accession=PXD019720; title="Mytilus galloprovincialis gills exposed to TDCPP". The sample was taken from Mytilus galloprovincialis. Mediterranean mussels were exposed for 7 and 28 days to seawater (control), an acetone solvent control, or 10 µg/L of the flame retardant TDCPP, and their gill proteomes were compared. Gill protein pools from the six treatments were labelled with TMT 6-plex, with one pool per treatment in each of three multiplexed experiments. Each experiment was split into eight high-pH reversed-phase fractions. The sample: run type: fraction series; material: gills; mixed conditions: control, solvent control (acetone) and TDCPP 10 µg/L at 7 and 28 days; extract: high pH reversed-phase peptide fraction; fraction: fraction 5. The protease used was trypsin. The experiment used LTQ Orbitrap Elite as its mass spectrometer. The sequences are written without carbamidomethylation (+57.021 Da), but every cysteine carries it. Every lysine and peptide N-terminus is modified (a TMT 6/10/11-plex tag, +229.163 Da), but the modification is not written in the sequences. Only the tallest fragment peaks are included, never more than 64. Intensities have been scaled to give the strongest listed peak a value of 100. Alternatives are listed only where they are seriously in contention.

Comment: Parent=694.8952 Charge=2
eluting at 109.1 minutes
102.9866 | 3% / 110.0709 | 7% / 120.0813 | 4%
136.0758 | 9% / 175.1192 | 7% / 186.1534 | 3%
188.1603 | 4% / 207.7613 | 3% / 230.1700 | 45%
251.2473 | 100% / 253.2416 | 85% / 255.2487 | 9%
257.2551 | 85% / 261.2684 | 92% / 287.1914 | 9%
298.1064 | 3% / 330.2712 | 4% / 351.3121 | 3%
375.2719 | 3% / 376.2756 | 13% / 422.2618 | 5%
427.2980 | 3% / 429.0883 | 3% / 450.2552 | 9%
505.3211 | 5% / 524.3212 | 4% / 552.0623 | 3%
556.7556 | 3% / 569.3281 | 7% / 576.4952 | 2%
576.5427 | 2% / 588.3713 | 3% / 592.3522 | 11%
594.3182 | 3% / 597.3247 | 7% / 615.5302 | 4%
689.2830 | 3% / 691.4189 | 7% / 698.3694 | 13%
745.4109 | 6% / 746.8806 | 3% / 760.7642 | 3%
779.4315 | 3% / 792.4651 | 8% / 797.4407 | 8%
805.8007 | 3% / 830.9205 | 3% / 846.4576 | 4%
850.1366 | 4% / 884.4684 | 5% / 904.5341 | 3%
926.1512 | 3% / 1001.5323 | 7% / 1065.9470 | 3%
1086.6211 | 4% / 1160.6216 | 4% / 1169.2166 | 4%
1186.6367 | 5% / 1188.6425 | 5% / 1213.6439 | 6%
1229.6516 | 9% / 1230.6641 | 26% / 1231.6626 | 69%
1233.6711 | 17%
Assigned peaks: y1 376.2756, y2 505.3211, y3 592.3522, y4 691.4189, y5 792.4651, b1 287.1914, b2 450.2552, b3 597.3247, b4 698.3694, b5 797.4407, b6 884.4684, b5-H2O 779.4315, a2 422.2618, a3 569.3281, imm. F 120.0813, imm. Y 136.0758, intact tag 230.1700
Sequences that fit:
* GYFTVSEK: confident
Modifications: only the fixed ones
Elemental formula: C59[13C]8H103N11[15N]2O18
Error: +0.4 ppm
Backbone bonds with an ion: 7 of 7
From protein: Gelsolin-like domain-containing protein (MGAL_10B082177, A0A8B6C999)
Location: 1139-1146
Protein's organism: Mytilus galloprovincialis
Stretches of unproven order: none